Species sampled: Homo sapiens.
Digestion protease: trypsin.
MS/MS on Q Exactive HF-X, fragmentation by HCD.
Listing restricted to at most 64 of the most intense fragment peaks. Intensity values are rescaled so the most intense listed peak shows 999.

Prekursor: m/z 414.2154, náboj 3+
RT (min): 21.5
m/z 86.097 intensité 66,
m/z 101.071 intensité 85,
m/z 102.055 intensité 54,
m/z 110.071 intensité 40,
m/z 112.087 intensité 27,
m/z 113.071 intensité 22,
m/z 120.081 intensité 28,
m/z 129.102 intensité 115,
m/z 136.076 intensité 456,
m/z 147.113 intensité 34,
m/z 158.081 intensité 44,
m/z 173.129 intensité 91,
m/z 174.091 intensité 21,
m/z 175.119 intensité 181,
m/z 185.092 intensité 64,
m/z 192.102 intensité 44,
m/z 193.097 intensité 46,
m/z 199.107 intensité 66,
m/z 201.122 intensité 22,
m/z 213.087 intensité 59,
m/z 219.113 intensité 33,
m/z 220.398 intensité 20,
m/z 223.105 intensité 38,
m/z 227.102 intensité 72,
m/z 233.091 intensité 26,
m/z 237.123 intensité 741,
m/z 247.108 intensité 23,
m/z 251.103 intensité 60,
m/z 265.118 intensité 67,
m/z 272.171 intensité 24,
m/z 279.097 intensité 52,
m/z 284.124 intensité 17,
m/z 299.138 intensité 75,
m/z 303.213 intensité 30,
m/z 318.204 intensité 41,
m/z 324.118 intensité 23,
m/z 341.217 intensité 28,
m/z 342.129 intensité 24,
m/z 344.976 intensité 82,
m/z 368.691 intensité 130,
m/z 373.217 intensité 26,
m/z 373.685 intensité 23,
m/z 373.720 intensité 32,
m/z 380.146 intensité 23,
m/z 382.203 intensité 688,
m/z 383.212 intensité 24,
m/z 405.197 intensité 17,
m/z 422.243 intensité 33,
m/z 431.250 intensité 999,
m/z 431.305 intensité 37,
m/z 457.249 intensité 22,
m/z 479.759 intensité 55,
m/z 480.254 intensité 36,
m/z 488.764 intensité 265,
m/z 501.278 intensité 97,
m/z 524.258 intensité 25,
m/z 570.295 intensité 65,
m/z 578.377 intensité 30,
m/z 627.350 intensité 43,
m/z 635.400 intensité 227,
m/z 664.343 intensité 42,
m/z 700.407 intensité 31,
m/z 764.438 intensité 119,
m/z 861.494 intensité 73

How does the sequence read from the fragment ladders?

The precursor sits at m/z 414.2154 with charge 3+, so the neutral mass is 1239.624 Da.

y fragments, read from the C-terminus, starting with one water and one proton (19.018):
y1 175.119: +156.101 = R
y2 303.213: +128.094 = K
y3 431.305: +128.092 = K
y4 578.377: +147.072 = F
y5 635.400: +57.023 = G
y6 764.438: +129.038 = E
y7 861.494: +97.056 = P
How far from the last y ion to MH+? 379.14 = a gap, left open

b ladder as read from the N-terminus, with a proton (1.007) as the base:
b2 265.118: +264.111 = maybe T + Y; order not shown
b3 380.146: +115.028 = D

Together the steps give {264.111}DPEGFKKR, with each open stretch written as its mass.

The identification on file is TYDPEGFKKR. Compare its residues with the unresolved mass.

TY accounts for the 264.111 gap (calc. 264.111).
Peptide mass: 1239.625 Da (calculated).

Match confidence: confident
Ion assignments: {"immonium E": 102.055, "immonium R-NH3": 112.087, "immonium F": 120.081, "immonium Y": 136.076, "y1": 175.119, "internal-DP-CO": 185.092, "internal-PE-CO": 199.107, "internal-DP": 213.087, "internal-PE": 227.102, "a2": 237.123, "b2-H2O": 247.108, "internal-YD-CO": 251.103, "b2": 265.118, "internal-YD": 279.097, "internal-PEG": 284.124, "y2": 303.213, "y5^2": 318.204, "internal-DPE-H2O": 324.118, "internal-DPE": 342.129, "y6-H2O^2": 373.720, "b3": 380.146, "y7-H2O^2": 422.243, "y7^2": 431.250, "y3": 431.305, "y8-H2O^2": 479.759, "y8-NH3^2": 480.254, "y8^2": 488.764, "y9^2": 570.295, "y4": 578.377, "y5": 635.400, "y6": 764.438, "y7": 861.494}